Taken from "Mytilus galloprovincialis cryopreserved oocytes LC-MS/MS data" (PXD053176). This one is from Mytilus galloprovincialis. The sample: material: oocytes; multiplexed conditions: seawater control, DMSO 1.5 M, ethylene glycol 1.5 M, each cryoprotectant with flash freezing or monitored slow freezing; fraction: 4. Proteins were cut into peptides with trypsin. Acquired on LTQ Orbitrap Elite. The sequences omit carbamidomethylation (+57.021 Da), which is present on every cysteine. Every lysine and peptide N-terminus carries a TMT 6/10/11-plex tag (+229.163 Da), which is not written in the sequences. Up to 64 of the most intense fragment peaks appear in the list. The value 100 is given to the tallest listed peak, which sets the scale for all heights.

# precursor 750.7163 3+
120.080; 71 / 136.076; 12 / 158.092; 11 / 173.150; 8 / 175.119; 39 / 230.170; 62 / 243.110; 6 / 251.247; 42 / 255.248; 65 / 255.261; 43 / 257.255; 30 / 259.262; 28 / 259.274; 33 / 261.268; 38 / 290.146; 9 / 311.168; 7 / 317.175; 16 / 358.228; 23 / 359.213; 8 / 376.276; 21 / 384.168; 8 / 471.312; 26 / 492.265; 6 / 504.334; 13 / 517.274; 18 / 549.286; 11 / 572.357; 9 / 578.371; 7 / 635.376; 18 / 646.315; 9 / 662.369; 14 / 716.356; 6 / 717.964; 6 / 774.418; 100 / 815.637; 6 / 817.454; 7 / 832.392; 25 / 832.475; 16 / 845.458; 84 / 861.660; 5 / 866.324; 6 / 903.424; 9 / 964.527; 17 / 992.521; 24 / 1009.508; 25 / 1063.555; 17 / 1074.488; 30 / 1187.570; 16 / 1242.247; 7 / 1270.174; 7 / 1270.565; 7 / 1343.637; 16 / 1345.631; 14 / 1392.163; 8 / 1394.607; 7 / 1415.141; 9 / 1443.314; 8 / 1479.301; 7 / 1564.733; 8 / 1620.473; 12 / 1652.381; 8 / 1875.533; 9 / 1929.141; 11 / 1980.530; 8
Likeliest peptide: QITSDAFALGNAWQ[Deamidated]VQDR
Confidence: good
Other candidates: none
Calculated mass: 2249.1280 Da
Error: -0.4 ppm
Bonds covered: 14 of 17
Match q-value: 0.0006
Observed mass: 2249.127 Da
Assignments: F immonium (120.080), y1-17 (158.092), y1 (175.119), cleaved tag (230.170), internal GNA (243.110), y2 (290.146), b1 (358.228), b2 (471.312), y4 (517.274), b3 (572.357), y5 (646.315), b5 (774.418), a6 (817.454), y6 (832.392), b6 (845.458), y7 (903.424), a7 (964.527), b7 (992.521), b8 (1063.555), y9 (1074.488), y10 (1187.570)